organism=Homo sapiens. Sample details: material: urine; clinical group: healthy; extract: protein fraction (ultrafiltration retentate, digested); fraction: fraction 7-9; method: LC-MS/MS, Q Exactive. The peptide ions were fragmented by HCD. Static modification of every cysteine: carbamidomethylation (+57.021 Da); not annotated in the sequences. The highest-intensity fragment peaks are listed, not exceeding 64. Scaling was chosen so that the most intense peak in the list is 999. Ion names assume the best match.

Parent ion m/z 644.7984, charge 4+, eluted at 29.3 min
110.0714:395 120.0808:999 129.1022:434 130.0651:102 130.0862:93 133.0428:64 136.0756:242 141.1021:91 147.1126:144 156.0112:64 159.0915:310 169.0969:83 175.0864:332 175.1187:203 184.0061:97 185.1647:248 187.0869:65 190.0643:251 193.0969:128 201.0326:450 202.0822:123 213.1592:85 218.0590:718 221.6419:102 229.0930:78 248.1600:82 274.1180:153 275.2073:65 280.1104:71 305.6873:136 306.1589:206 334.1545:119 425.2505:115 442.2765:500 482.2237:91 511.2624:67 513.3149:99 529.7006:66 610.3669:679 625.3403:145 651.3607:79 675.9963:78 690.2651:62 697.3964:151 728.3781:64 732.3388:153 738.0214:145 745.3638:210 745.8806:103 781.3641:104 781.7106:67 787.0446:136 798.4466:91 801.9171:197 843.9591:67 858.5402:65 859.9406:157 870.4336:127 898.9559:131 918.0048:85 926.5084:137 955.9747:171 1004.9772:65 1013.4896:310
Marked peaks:
mz,ion
175.1187,y1 +R
442.2765,y4 +PGL
221.6419,y4++
513.3149,y5 +A
610.3669,y6 +P
305.6873,y6++
697.3964,y7 +S
798.4466,y8 +T
926.5084,y9 +Q
801.9171,y14++
898.9559,y16++ +GH
955.9747,y17++ +N
1013.4896,y18++ +D
675.9963,y18+++
738.0214,y19+++ +W
787.0446,y20+++ +F
218.0590,b2 +GC
425.2505,y4-NH3
1004.9772,y18-NH3++
190.0643,a2
141.1021,internal PA-CO
169.0969,internal PA
306.1589,internal FW-CO
334.1545,internal FW
110.0714,imm(H)
120.0808,imm(F)
133.0428,imm(C(cam))
136.0756,imm(Y)
159.0915,imm(W)
Sequence: GCFWDNGHLYREDQTSPAPGLR
Confidence: near certain
PTMs: only the fixed ones | Mass error: -0.7 ppm | Explained intensity: 60% | From protein: Phosphoinositide-3-kinase-interacting protein 1 (PIK3IP1, Q96FE7) | Position in protein: 24-45 | Species: Homo sapiens | Measured neutral mass: 2575.164 Da